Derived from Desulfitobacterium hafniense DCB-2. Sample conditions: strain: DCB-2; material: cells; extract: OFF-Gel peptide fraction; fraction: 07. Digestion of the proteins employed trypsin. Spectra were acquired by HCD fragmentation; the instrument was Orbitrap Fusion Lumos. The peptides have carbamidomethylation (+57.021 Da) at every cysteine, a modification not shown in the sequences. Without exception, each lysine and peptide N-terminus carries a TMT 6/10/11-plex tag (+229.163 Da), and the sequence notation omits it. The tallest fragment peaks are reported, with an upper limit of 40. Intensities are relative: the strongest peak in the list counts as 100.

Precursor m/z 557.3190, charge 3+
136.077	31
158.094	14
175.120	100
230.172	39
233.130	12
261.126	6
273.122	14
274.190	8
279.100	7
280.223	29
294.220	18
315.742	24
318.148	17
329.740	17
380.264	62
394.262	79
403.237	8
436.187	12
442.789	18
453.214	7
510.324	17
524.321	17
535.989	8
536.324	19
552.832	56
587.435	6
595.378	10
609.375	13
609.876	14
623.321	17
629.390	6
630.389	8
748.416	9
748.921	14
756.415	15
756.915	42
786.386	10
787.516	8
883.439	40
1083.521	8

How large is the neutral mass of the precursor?
1668.935 Da, the result of (m/z minus 1.00728) times 3.

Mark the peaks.
y1 +R 175.12 | y3 +YD 453.21 | y5 +GI 623.32 | y6 +Y 786.39 | y7 +P 883.44 | y9 +AE 1083.52 | b1 +K 587.44 | b1²⁺ 294.22 | b2²⁺ +A 329.74 | b3 +E 787.52 | b3²⁺ 394.26 | b4²⁺ +P 442.79 | b5²⁺ +Y 524.32 | b6²⁺ +G 552.83 | b7²⁺ +I 609.38 | b9²⁺ +YD 748.42 | y1-NH3 158.09 | y2-NH3 273.12 | y3-NH3 436.19 | int. PY-CO 233.13 | int. PY 261.13 | int. YD 279.10 | int. PYG 318.15 | imm(Y) 136.08 | whole tag 230.17 | b7²⁺ iso1 609.88 | b9²⁺ iso1 748.92

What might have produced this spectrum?
KAEPYGIYDR
How sure: almost certain

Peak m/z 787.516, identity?
m/z 787.516 is b3: the first 3 residues (KAE), charge 1+.

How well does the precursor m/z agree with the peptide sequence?
Calc. m/z 557.3153, error +6.6 ppm.

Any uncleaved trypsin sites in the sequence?
Yes: after K1 (1 in all).